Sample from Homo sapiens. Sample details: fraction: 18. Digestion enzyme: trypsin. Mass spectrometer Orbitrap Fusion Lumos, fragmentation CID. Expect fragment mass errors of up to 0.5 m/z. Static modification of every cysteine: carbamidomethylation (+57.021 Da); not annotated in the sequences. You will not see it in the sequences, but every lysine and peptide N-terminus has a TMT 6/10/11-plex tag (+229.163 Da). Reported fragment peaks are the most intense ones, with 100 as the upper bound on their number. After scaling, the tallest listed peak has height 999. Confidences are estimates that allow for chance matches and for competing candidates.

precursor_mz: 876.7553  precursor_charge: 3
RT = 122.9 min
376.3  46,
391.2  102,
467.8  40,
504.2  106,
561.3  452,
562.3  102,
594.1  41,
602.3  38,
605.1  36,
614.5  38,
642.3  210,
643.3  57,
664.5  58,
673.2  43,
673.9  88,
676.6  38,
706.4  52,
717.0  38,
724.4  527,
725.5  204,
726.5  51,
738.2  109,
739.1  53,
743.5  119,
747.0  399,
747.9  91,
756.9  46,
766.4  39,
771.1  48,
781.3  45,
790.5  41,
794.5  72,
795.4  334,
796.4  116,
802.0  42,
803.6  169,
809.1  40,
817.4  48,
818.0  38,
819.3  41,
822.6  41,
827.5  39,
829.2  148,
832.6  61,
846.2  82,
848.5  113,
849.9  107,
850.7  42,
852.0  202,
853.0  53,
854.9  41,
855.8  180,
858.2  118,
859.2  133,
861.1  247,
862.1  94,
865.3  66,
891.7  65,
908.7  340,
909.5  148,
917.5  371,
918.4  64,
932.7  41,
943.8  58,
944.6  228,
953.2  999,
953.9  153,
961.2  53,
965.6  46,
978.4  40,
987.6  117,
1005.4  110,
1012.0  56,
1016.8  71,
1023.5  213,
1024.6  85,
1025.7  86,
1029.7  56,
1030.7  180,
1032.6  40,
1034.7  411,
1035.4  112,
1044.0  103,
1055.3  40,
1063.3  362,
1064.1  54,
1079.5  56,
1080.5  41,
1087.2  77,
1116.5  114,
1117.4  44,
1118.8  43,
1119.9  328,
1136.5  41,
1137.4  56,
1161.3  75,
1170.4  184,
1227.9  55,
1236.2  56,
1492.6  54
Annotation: 391.2 -> y3; 504.2 -> y4; 561.3 -> y5; 724.4 -> y6; 795.4 -> y7; 1023.5 -> y9; 756.9 -> y13++; 743.5 -> b5; 987.6 -> b7; 1116.5 -> b8; 747.0 -> b11++; 803.6 -> b12++; 861.1 -> b13++; 917.5 -> b14++; 953.2 -> b15++; 1034.7 -> b16++; 1063.3 -> b17++; 1119.9 -> b18++; 1170.4 -> b19++; 706.4 -> y6-H2O; 852.0 -> b13-H2O++; 1025.7 -> b16-H2O++; 614.5 -> a4; 642.3 -> b4 or y11++; 908.7 -> b14-H2O++ or y8; 562.3 -> y5 M+1; 796.4 -> y7 M+1; 1024.6 -> y9 M+1; 1117.4 -> b8 M+1
Candidate peptides: {"LDAITDEENDM[+15.9949]LDLAYGLTDR": 0.99}
Modified residues: oxidation on M11
Elemental formula: C108[13C]4H179N26[15N]O43S
Calculated monoisotopic mass: 2627.2475 Da
Share of listed intensity explained: 58%
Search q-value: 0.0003
Protein: Adrenodoxin, mitochondrial (FDX1, P10109)
Protein's organism: Homo sapiens